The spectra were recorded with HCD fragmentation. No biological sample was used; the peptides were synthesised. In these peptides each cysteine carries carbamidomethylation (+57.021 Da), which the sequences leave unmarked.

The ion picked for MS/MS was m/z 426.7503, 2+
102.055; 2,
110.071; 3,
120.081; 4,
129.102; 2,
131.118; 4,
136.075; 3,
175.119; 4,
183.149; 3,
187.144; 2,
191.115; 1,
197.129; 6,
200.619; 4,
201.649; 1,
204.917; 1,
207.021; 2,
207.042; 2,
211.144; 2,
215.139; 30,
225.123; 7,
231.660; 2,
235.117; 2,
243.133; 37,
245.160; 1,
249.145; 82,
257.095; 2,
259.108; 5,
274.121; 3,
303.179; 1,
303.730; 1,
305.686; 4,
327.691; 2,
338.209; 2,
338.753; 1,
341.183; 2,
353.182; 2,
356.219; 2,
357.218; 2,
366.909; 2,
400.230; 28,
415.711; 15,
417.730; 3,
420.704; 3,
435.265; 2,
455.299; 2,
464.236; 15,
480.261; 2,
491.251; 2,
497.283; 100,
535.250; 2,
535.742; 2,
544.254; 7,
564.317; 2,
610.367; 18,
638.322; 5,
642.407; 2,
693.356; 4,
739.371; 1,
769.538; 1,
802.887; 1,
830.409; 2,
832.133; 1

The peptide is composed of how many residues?
Peptide length = 8 residues.

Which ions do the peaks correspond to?
m/z 175.119: y1
m/z 303.179: y3
m/z 400.230: y4
m/z 200.619: y4(2+)
m/z 497.283: y5
m/z 249.145: y5(2+)
m/z 610.367: y6
m/z 305.686: y6(2+)
m/z 243.133: b2
m/z 356.219: b3
m/z 480.261: y5-17
m/z 225.123: b2-18
m/z 338.209: b3-18
m/z 435.265: b4-18
m/z 102.055: a1
m/z 215.139: a2
m/z 183.149: LP-28 internal
m/z 211.144: LP internal

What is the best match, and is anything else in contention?
ELLPPAGR
Conf.: secure, 98%
Not ruled out: none in contention

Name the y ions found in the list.
y1, y3, y4, y5 and y6.